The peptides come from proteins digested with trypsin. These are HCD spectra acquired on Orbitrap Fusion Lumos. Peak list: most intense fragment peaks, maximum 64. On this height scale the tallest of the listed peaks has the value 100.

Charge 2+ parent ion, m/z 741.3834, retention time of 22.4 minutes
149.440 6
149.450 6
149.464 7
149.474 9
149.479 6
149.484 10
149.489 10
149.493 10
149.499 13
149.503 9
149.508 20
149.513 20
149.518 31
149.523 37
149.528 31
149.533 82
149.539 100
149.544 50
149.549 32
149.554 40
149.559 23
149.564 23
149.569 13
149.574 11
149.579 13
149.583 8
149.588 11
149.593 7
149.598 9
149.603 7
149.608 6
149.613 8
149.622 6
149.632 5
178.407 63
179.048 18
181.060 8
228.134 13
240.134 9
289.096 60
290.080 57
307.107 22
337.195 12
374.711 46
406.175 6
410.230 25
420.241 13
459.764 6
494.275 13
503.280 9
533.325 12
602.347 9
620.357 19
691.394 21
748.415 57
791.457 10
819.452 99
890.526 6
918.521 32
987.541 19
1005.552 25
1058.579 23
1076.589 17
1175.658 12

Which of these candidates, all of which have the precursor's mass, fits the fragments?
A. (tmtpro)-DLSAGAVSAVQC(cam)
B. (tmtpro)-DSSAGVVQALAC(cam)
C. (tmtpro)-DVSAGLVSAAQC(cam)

(tmtpro)-DLSAGAVSAVQC(cam), option A. Per candidate, the matched b and y ions number 13 for A, 2 for B and 4 for C.

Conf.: 99%
Ions assigned: 179.048 is y1; 228.134 is int. GAV; 289.096 is y2-H2O; 290.080 is y2-NH3; 307.107 is y2; 406.175 is y3; 420.241 is b1; 533.325 is b2; 602.347 is b3-H2O; 620.357 is b3; 691.394 is b4; 748.415 is b5; 791.457 is a6; 819.452 is b6; 890.526 is a7; 918.521 is b7; 987.541 is b8-H2O; 1005.552 is b8; 1058.579 is b9-H2O; 1076.589 is b9; 1175.658 is b10